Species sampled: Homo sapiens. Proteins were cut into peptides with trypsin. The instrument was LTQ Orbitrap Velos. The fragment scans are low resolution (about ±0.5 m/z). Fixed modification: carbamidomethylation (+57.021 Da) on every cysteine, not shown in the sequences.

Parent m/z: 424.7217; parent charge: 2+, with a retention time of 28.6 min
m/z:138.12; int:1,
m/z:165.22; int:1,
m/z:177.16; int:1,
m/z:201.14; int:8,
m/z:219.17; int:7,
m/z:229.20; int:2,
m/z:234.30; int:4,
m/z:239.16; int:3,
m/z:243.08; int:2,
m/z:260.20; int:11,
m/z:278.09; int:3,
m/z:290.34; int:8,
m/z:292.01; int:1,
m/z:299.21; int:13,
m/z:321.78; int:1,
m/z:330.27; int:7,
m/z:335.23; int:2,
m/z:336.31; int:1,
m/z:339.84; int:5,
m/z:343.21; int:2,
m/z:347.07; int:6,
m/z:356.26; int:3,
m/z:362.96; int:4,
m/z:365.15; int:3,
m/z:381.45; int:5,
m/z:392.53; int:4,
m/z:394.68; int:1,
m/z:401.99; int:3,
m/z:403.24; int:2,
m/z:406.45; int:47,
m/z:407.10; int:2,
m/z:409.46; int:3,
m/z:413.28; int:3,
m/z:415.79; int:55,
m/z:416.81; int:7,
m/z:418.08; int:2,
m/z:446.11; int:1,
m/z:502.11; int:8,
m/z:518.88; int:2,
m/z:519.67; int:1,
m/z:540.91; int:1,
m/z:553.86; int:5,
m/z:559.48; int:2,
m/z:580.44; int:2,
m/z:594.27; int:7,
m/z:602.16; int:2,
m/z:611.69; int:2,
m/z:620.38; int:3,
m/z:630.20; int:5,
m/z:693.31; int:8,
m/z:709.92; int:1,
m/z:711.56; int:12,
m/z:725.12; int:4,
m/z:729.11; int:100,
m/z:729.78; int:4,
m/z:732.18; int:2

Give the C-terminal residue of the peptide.
T, threonine.

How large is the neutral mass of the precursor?
Computed: 847.429 Da. Method: (m/z − 1.00728) × 2.

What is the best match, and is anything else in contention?
DLTTAGAVT (0.99)

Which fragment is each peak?
219.17 -> y2, 290.34 -> y3, 347.07 -> y4, 418.08 -> y5, 620.38 -> y7, 330.27 -> b3, 502.11 -> b5, 630.20 -> b7, 729.11 -> b8, 413.28 -> b4-18, 711.56 -> b8-18, 201.14 -> a2 or y2-18, 415.79 -> precursor-18^2+

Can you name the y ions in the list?
y2, y3, y4, y5 and y7.

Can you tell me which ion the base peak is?
That peak, m/z 729.11, is b8: the first 8 residues (DLTTAGAV), charge 1+.

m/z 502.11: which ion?
m/z 502.11: b5, the first 5 residues (DLTTA), charge 1+.